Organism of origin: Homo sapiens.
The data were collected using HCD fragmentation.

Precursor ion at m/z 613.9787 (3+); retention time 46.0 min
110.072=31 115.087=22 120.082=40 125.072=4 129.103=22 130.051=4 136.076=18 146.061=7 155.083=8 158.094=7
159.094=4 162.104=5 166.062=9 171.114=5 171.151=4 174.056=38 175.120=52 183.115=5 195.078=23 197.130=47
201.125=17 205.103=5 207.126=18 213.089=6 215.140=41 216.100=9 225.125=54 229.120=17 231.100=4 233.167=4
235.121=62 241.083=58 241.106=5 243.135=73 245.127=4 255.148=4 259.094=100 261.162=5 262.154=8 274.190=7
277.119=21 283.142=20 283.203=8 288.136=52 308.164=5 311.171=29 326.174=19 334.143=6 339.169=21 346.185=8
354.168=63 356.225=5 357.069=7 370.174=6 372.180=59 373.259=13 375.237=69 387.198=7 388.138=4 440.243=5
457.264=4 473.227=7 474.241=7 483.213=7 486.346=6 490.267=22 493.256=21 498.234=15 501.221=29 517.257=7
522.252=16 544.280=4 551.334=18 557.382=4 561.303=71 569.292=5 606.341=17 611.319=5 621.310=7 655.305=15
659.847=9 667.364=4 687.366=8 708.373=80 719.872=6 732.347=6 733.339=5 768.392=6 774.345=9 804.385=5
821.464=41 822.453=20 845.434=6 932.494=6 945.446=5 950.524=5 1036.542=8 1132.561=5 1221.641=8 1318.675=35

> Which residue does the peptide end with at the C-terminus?
R, arginine.

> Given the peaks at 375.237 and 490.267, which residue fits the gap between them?
A difference of 115.030 is observed; it matches aspartate (D), residue mass 115.027.

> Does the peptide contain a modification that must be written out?
No reportable modification.

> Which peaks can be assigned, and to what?
175.12 = y1 +R; 262.15 = y2 +S; 375.24 = y3 +L; 490.27 = y4 +D; 561.30 = y5 +A; 708.37 = y6 +F; 821.46 = y7 +L; 1036.54 = y9 +SQ; 1221.64 = y11 +GQ; 611.32 = y11²⁺; 1318.68 = y12 +P; 659.85 = y12²⁺; 522.25 = b4; 804.39 = b7 +PGQ; 1132.56 = b10 +SQL; 158.09 = y1-NH3; 245.13 = y2-NH3; 544.28 = y5-NH3; 932.49 = y8-NH3; 719.87 = y13-NH3²⁺; 283.14 = internal PGQ; 334.14 = internal FAD; 370.17 = internal PGQS; 498.23 = internal PGQSQ; 110.07 = Imm-H; 120.08 = Imm-F; 159.09 = Imm-W

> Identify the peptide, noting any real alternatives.
PWTHPGQSQLFADLSR
Estimated confidence: 0.99
Also possible: none found

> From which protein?
Amine oxidase [copper-containing] 3 (AOC3, Q16853), residues 50 to 65.